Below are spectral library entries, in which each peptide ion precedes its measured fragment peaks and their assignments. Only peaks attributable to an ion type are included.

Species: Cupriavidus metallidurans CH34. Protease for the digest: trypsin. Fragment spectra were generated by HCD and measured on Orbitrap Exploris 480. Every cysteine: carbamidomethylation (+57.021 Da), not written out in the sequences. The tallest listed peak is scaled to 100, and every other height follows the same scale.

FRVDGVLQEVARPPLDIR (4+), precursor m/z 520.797
171.113	4 <internal-VA>
175.119	21 <y1>
242.150	4 <internal-LQ>
258.109	4 <internal-QE>
287.147	4 <b2-NH3>
288.203	100 <y2>
355.713	4 <y6++>
469.283	8 <y8++>
518.268	9 <b4>
518.816	8 <y9++>
575.292	25 <b5>
583.336	17 <y10++>
638.857	9 <y11-NH3++>
646.366	34 <a6>
674.361	54 <b6>
710.422	9 <y6>
759.448	9 <a7>
787.448	12 <b7>
Estimated confidence: almost certain